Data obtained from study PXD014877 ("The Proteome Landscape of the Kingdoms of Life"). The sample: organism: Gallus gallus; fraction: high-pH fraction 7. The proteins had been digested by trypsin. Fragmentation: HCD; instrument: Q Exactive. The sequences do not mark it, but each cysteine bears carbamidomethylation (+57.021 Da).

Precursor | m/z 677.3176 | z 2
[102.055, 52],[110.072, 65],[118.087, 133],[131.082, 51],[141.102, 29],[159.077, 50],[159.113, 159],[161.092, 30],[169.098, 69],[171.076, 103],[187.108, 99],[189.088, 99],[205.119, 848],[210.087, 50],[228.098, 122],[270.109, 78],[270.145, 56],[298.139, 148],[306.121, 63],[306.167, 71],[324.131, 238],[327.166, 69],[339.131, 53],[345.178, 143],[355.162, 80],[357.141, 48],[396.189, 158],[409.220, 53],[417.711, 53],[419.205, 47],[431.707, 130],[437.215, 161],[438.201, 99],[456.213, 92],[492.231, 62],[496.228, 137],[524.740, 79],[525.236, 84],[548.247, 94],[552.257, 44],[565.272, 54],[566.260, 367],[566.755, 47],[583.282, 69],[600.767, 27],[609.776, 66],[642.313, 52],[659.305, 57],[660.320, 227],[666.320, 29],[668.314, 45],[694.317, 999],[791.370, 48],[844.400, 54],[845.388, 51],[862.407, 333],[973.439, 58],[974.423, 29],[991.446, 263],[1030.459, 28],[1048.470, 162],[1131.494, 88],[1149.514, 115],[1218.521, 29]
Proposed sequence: EGHLEQPAEGTSV (confident)
Molecular formula: C56H88N16O23 | Calculated monoisotopic mass: 1352.6208 Da | Precursor mass error: -0.1 ppm | Intensity explained: 84% | Bonds covered: 10 of 12 | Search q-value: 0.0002 | Observed mass: 1352.621 Da | Order taken from the database: E1-H3
Fragment matches:
m/z 102.055: a1
m/z 110.072: Imm-H
m/z 118.087: y1
m/z 141.102: PA-CO internal
m/z 159.077: a2
m/z 161.092: TS-CO internal
m/z 169.098: PA internal
m/z 171.076: TS-H2O internal
m/z 187.108: y2-H2O
m/z 189.088: TS internal
m/z 205.119: y2
m/z 298.139: PAE internal
m/z 306.121: b3-H2O
m/z 306.167: y3
m/z 324.131: b3
m/z 345.178: y4-H2O
m/z 355.162: EQP internal
m/z 396.189: b7++
m/z 409.220: a4
m/z 419.205: b4-H2O
m/z 431.707: b8++
m/z 437.215: b4
m/z 456.213: PAEGT internal
m/z 492.231: y5
m/z 496.228: b9++
m/z 524.740: b10++
m/z 525.236: b10++ 13C
m/z 548.247: b5-H2O
m/z 566.260: b5
m/z 566.755: b11-NH3++
m/z 609.776: b12-H2O++
m/z 642.313: y7-H2O
m/z 660.320: y7
m/z 666.320: a6
m/z 668.314: parent-H2O++
m/z 694.317: b6
m/z 791.370: b7
m/z 844.400: b8-H2O
m/z 845.388: b8-NH3
m/z 862.407: b8
m/z 973.439: b9-H2O
m/z 974.423: b9-NH3
m/z 991.446: b9
m/z 1030.459: b10-H2O
m/z 1048.470: b10
m/z 1149.514: b11